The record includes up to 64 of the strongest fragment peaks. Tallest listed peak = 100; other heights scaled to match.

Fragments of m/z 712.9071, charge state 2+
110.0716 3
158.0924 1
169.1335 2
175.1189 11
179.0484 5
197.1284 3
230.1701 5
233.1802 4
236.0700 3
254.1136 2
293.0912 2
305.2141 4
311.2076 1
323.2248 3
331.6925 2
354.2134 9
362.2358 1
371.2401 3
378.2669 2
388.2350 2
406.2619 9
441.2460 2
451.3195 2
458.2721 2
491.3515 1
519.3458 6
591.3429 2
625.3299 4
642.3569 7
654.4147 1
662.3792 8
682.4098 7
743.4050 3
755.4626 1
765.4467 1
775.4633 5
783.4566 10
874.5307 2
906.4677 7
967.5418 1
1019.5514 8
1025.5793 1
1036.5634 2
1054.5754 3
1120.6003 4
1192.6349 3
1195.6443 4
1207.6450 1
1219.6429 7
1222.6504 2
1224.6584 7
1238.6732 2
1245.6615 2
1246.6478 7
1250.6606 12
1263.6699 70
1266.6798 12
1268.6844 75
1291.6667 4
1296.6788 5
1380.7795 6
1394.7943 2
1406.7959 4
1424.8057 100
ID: (tmtpro)-TIYTPSSPVR (99%)
Modified residues: a TMTpro tag on the N-terminus | Calculated mass: 1423.7996 Da | Precursor error: +0.1 ppm | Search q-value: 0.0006 | Protein match: Complement C3 (C3, A0A9F2KVZ1) | Residues: 135-144 | Taxon: Python bivittatus | Neutral mass: 1423.800 Da | Residues the ladder does not order: P5-S6, P8-V9
Interpreted peaks:
mz,ion
175.1189,y1
371.2401,y3
458.2721,y4
642.3569,y6
743.4050,y7
906.4677,y8
1019.5514,y9
406.2619,b1
519.3458,b2
682.4098,b3
783.4566,b4
967.5418,b6
1054.5754,b7
158.0924,y1-NH3
354.2134,y3-NH3
441.2460,y4-NH3
625.3299,y6-NH3
765.4467,b4-H2O
1036.5634,b7-H2O
378.2669,a1
491.3515,a2
654.4147,a3
755.4626,a4
1424.8057,p
305.2141,tag ion

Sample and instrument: The sample was sourced from Python bivittatus. Sample details: material: heart ventricle tissue; mixed: pooled feeding timepoints (TMT multiplex). Digest: trypsin. Spectra were acquired on Q Exactive HF-X. The software merged each recognised isotope cluster into one peak at charge 1.